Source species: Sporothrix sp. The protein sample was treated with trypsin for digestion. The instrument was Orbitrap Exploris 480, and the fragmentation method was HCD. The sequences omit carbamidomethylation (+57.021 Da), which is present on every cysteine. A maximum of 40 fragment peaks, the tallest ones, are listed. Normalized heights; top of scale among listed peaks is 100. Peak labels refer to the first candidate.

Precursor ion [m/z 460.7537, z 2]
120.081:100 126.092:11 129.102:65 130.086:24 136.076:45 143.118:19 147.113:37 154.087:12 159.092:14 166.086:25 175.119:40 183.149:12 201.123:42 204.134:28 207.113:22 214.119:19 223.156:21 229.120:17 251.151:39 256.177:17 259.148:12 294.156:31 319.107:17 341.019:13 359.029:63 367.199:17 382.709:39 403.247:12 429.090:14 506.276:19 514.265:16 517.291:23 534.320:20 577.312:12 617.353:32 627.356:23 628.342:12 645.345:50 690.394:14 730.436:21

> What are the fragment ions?
147.113 [y1 +K], 204.134 [y2 +G], 367.199 [y3 +Y], 514.265 [y4 +F], 627.356 [y5 +L], 382.709 [y6^2 +H], 294.156 [b2 +[+43.0058]-LH], 130.086 [y1-NH3], 129.102 [a1], 120.081 [F immonium], 136.076 [Y immonium]

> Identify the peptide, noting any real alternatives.
[+43.0058]-LHLFYGK (confidence 90%)

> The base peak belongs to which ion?
m/z 120.081 is assigned as F immonium, that is, the immonium ion of phenylalanine.

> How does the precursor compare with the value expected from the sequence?
With a calculated m/z of 460.7531, the error comes to +1.4 ppm.

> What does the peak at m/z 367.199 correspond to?
Ion: y3. m/z: 367.199. Corresponds to the last 3 residues (YGK), charge 1+.